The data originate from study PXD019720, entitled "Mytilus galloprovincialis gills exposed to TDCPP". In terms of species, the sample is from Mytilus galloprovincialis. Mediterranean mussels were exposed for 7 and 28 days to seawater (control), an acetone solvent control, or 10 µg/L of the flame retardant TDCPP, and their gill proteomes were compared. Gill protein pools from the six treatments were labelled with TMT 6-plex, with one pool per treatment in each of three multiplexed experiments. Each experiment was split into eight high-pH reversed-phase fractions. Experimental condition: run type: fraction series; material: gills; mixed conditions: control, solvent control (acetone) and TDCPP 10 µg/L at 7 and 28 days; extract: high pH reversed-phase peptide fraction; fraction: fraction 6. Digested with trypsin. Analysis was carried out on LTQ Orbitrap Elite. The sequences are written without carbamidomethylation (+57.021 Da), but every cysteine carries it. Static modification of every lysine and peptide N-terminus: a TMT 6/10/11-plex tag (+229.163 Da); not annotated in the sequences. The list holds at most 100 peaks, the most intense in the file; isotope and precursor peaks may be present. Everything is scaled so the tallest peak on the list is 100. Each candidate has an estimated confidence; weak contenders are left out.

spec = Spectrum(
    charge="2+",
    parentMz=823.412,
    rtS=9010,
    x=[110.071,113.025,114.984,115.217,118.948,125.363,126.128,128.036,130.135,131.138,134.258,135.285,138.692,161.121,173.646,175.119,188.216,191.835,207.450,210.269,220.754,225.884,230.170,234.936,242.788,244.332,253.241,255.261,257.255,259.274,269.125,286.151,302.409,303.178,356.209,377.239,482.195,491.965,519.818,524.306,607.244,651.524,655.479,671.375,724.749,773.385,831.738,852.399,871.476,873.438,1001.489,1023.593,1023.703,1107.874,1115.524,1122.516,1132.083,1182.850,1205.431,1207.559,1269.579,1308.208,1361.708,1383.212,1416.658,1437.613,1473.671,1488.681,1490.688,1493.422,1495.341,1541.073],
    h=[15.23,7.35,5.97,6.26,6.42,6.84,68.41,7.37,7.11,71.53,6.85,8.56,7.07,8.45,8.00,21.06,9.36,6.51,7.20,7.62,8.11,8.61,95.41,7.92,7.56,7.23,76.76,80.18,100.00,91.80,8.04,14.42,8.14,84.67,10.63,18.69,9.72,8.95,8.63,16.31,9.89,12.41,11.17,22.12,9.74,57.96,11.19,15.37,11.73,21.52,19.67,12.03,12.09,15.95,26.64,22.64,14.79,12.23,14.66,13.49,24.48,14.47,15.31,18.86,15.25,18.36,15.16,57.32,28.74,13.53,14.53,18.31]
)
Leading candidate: FFFSDQNIDQR, probability 0.99
Modifications: only the fixed ones
Elemental formula: C72[13C]4H109N18[15N]O22
Monoisotopic mass: 1644.8099 Da
Explained intensity: 38%
Cleavages seen: 8 of 10
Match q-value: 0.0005
Source protein: Talin (MGAL_10B081162, A0A8B6F0P5)
Species: Mytilus galloprovincialis
Residues whose order the peaks leave open: S4-D5, I8-D9
Ions assigned: cleaved tag at 230.170, y2 at 303.178, reporter ion at 131.138, reporter ion at 126.128, y6 at 773.385, b7 at 1115.524, y10 at 1269.579, y9 at 1122.516, b3 at 671.375, b5 at 873.438, y1 at 175.119, b6 at 1001.489, b1 at 377.239, b2 at 524.306, y2-NH3 at 286.151, reporter ion at 130.135